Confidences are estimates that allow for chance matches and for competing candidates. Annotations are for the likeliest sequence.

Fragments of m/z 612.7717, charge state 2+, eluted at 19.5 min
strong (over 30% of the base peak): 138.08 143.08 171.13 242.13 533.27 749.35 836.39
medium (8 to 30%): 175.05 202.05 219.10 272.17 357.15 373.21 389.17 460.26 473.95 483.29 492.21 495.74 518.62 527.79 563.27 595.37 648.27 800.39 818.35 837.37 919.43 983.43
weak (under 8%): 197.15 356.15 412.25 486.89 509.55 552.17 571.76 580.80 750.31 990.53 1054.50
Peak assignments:
m/z 143.08: a2+
m/z 171.13: b2+
m/z 175.05: y1+
m/z 242.13: b3+
m/z 272.17: y2+
m/z 356.15: y3-NH3+
m/z 373.21: y3+
m/z 389.17: b4+
m/z 483.29: y8-H2O++
m/z 492.21: y8++
m/z 527.79: y9++
m/z 533.27: y4+
m/z 648.27: y5+
m/z 749.35: y6+
m/z 750.31: y6+ M+1
m/z 818.35: y7-H2O+
m/z 836.39: y7+
m/z 837.37: y7+ M+1
m/z 983.43: y8+
m/z 1054.50: y9+
Best match: GLAM[Oxidation]STDC[Carbamidomethyl]TPR
Confidence in the match: 99%
Mods: oxidation on M4 and carbamidomethylation on C8
Precursor error: +1.1 ppm
Explained intensity: 69%
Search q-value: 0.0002
Order not fixed by the main ion series: G1-L2

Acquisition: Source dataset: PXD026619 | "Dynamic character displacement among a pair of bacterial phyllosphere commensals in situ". Organisms in this study: Rhizobium sp. Leaf68 and Sphingomonas sp. Leaf257. Two leaf commensal bacteria, Sphingomonas Leaf257 and Rhizobium Leaf68, were recovered from Arabidopsis phyllosphere after mono- or co-colonization and their proteomes compared. Growth on agar served as a reference to in planta conditions. The aim was to test whether co-occurrence shifts proteome allocation. Digestion of the proteins employed trypsin. Instrument and fragmentation method: Orbitrap Fusion, HCD. The fragment scans are low resolution (about ±0.5 m/z).